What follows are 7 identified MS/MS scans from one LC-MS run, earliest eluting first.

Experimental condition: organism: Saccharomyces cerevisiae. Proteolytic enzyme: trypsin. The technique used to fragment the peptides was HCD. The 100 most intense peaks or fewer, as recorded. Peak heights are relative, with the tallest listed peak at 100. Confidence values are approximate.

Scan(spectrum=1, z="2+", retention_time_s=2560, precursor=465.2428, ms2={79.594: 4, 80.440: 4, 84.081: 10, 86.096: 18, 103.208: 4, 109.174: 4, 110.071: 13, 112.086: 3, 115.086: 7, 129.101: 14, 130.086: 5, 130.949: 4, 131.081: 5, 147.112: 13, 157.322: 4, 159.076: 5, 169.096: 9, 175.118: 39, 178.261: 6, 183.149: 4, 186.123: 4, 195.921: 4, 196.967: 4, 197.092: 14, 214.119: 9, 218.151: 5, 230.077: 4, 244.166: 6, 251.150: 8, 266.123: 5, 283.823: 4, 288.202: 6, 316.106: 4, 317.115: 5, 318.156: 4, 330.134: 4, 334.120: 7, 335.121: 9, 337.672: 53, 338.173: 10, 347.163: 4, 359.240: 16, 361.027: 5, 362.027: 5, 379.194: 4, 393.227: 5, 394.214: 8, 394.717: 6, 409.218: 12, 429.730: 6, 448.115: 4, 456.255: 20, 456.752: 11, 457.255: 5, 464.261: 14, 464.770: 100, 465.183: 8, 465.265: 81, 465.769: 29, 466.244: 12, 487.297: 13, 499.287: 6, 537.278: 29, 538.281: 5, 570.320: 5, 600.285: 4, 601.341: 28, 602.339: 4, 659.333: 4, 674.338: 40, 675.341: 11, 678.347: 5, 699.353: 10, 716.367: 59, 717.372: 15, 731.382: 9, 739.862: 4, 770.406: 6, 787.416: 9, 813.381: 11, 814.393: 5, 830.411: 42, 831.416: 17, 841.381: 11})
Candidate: VNDNQAIR, secure
Molecular formula: C37H64N14O14 | Monoisotopic mass: 928.4726 Da | Backbone bonds with an ion: 7 of 7
Assignments: 716.367 [y6], 830.411 [y7], 175.118 [y1], 601.341 [y5], 86.096 [imm. L/I], 831.416 [y7 iso1], 359.240 [y3], 717.372 [y6 iso1], 197.092 [b2-NH3], 487.297 [y4], 813.381 [y7-NH3], 214.119 [b2], 288.202 [y2], 602.339 [y5 iso1], 186.123 [a2], 112.086 [imm. R-NH3]
Likely interfering peptide: AAIHQYAR [z=2] - 409.218 [y3], 537.278 [y4], 674.338 [y5], 787.416 [y6]

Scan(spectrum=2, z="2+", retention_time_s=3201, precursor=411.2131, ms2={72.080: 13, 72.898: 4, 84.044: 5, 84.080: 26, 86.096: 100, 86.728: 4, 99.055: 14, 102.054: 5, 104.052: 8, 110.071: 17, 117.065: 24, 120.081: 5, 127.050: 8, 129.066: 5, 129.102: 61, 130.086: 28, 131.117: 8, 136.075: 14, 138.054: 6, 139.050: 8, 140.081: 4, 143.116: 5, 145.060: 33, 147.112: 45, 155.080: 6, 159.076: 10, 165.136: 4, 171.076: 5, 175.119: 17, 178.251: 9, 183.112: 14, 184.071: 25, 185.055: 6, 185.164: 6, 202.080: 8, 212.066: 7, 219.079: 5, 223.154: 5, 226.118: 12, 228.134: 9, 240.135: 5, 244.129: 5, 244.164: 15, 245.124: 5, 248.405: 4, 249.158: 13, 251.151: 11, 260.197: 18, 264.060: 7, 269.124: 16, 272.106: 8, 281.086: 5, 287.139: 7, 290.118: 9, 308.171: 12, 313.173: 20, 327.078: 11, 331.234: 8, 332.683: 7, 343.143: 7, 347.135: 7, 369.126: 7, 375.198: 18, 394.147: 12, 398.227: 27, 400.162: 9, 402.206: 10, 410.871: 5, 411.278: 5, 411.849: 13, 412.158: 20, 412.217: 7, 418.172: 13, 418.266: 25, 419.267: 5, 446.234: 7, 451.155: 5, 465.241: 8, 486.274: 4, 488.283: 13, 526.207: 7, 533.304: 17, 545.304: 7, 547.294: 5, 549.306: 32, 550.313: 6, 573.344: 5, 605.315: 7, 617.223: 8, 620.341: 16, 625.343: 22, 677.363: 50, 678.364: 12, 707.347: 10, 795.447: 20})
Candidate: GSGAMSAIK, secure
Molecular formula: C33H60N10O12S | Monoisotopic mass: 820.4113 Da | Backbone bonds with an ion: 7 of 8
Assignments: 86.096 [imm. L/I], 129.102 [y1-H2O], 677.363 [y7], 147.112 [y1], 145.060 [b2], 549.306 [y5], 130.086 [y1-NH3], 84.080 [imm. K-NH3], 418.266 [y4], 184.071 [b3-H2O], 117.065 [a2], 260.197 [y2], 620.341 [y6], 678.364 [y7 iso1], 402.206 [p-H2O++], 290.118 [internal AMS], 331.234 [y3], 104.052 [imm. M], 127.050 [b2-H2O], 202.080 [b3], 272.106 [internal AMS-H2O], 347.135 [internal SGAM], 550.313 [y5 iso1], 419.267 [y4 iso1]

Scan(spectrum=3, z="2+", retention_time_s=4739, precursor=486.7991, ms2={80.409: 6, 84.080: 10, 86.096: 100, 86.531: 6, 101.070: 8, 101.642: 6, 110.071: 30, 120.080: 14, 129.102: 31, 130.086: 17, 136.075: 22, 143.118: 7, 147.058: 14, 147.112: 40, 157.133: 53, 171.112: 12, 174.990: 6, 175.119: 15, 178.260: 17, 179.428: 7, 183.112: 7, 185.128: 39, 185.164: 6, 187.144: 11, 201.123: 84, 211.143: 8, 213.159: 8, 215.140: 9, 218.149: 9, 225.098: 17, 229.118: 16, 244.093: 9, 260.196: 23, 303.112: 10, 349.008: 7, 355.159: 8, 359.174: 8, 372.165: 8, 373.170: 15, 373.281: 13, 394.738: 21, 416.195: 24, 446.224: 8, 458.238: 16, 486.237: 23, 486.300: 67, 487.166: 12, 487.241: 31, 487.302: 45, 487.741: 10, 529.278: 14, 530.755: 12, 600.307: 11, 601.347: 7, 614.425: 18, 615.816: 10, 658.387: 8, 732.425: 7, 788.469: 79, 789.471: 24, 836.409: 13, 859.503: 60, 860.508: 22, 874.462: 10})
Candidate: LAC[+71.0371]QLILK, probable
Assignments: 86.096 [imm. L/I], 788.469 [y6], 859.503 [y7], 157.133 [a2], 147.112 [y1], 185.128 [b2], 129.102 [y1-H2O], 416.195 [internal C[+71.0371]QL], 789.471 [y6 iso1], 260.196 [y2], 860.508 [y7 iso1], 394.738 [y6++], 614.425 [y5], 130.086 [y1-NH3], 529.278 [internal C[+71.0371]QLI], 373.281 [y3], 84.080 [imm. K-NH3], 303.112 [internal C[+71.0371]Q], 359.174 [b3], 101.070 [imm. Q]

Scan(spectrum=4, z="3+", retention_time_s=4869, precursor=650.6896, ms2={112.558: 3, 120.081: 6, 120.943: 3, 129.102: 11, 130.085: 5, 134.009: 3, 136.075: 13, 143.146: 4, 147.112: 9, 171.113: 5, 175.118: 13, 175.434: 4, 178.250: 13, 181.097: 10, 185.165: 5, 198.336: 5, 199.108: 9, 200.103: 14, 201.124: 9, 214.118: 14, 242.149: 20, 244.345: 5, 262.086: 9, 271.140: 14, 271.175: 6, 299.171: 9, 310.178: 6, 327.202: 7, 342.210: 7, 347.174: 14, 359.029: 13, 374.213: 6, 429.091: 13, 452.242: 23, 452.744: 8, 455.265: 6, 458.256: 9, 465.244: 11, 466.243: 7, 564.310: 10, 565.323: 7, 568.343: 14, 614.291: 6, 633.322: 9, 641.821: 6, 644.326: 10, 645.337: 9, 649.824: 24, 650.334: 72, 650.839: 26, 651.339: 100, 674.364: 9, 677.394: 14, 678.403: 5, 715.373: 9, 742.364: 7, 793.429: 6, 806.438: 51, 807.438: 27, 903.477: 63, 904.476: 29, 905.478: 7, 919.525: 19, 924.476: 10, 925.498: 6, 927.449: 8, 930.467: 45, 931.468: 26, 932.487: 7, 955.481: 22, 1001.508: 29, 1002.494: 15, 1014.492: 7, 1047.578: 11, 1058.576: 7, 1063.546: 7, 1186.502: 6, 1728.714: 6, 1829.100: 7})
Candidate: VVEHVLELQPSSTGVLDK, probable
Molecular formula: C86H144N22O29 | Monoisotopic mass: 1949.0470 Da | Backbone bonds with an ion: 7 of 17
Assignments: 903.477 [y9], 806.438 [b7], 904.476 [y9 iso1], 807.438 [b7 iso1], 452.242 [y9++], 919.525 [b8], 677.394 [b6], 129.102 [y1-H2O], 465.244 [b4], 1047.578 [b9], 564.310 [b5], 147.112 [y1], 452.744 [y9++ iso1], 905.478 [y9 iso2], 466.243 [b4 iso1], 310.178 [b3-H2O], 130.085 [y1-NH3], 678.403 [b6 iso1]

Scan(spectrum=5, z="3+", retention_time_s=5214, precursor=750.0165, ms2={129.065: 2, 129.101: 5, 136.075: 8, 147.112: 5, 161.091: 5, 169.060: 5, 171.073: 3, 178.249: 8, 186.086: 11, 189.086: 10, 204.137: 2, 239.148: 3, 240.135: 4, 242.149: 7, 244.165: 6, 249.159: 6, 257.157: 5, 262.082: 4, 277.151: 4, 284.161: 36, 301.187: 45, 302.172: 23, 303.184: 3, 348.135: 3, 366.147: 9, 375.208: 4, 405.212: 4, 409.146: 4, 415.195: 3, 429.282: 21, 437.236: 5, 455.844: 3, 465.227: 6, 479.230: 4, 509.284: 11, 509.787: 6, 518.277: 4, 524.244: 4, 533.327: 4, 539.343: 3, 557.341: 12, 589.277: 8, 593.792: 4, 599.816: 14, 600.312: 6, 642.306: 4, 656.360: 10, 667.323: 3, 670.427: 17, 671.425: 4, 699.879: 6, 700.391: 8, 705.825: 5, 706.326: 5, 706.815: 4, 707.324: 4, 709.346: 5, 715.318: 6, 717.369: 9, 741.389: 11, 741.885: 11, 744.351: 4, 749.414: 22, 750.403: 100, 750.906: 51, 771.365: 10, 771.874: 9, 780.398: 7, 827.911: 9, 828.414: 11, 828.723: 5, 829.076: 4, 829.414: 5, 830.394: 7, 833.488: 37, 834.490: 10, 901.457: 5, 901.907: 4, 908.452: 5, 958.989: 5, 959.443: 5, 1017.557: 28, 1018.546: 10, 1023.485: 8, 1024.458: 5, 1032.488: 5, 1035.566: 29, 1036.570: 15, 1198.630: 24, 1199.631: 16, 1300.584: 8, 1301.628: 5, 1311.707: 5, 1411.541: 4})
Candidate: GQM(ox)NFILQNYDQAGKDFDK, probable
Molecular formula: C98H146N26O33S | Monoisotopic mass: 2247.0266 Da | Backbone bonds with an ion: 11 of 18
Assignments: 828.414 [y14++ iso1], 186.086 [b2], 771.365 [y13++], 827.911 [y14++], 136.075 [imm. Y], 1023.485 [y9], 1300.584 [y11], 780.398 [y7], 706.326 [y12-NH3++], 147.112 [y1], 169.060 [b2-NH3], 705.825 [y12-H2O++], 901.457 [y15++], 908.452 [y8], 709.346 [y6], 744.351 [p-NH3+++], 524.244 [y4]

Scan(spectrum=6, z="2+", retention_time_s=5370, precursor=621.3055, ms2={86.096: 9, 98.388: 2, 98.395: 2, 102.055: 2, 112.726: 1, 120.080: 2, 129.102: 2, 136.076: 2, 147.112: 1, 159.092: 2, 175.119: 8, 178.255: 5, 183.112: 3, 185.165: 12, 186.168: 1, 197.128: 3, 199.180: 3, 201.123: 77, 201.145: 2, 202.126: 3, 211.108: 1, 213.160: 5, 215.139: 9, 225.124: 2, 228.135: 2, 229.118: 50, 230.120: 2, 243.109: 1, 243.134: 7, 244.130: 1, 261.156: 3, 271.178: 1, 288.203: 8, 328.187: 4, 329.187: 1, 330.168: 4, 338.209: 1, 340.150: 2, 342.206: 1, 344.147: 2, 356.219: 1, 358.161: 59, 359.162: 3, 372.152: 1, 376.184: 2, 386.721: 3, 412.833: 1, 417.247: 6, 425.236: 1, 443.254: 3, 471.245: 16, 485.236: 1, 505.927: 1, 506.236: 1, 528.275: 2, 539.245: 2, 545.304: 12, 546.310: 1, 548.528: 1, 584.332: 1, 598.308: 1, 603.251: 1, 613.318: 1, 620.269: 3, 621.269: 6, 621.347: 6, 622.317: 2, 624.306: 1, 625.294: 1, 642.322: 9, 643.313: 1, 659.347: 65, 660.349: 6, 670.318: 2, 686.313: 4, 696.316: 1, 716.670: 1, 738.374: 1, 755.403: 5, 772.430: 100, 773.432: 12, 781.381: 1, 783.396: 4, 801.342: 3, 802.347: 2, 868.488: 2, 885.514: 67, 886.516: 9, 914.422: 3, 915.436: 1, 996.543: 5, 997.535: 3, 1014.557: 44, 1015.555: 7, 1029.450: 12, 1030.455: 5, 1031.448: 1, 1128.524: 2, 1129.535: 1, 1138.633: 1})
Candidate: IVDLDFYDNK, probable
Molecular formula: C57H84N12O19 | Monoisotopic mass: 1240.5976 Da | Backbone bonds with an ion: 9 of 9
Assignments: 185.165 [a2], 1029.450 [y8], 86.096 [imm. L/I], 1030.455 [y8 iso1], 213.160 [b2], 686.313 [y5], 328.187 [b3], 801.342 [y6], 261.156 [y2], 914.422 [y7], 376.184 [y3], 802.347 [y6 iso1], 1128.524 [y9], 120.080 [imm. F], 136.076 [imm. Y], 129.102 [y1-H2O], 539.245 [y4], 1129.535 [y9 iso1], 244.130 [y2-NH3], 147.112 [y1], 186.168 [a2 iso1], 329.187 [b3 iso1]
Likely interfering peptide: DLEIINQELR [z=2] - 175.119 [y1], 229.118 [b2], 288.203 [y2], 358.161 [b3], 417.247 [y3], 471.245 [b4], 545.304 [y4], 584.332 [b5], 659.347 [y5], 772.430 [y6], 885.514 [y7], 1014.557 [y8]

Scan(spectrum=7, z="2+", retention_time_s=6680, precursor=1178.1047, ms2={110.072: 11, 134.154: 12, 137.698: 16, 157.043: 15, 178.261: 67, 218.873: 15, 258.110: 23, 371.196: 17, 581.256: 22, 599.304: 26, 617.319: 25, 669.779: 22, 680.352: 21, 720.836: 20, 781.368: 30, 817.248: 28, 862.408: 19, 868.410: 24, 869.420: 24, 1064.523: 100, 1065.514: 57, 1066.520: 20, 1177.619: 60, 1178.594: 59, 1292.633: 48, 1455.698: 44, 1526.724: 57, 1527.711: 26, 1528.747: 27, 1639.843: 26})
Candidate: TSSILDVIAYDLPVSSLDFDGK, probable
Molecular formula: C106H167N23O37 | Monoisotopic mass: 2354.1893 Da | Backbone bonds with an ion: 9 of 21
Assignments: 1064.523 [y10], 1526.724 [y14], 1292.633 [y12], 1455.698 [y13], 781.368 [y7], 599.304 [b6-H2O], 1639.843 [y15], 617.319 [b6], 868.410 [y8], 869.420 [y8 iso1], 258.110 [b3-H2O], 581.256 [y5], 371.196 [b4-H2O]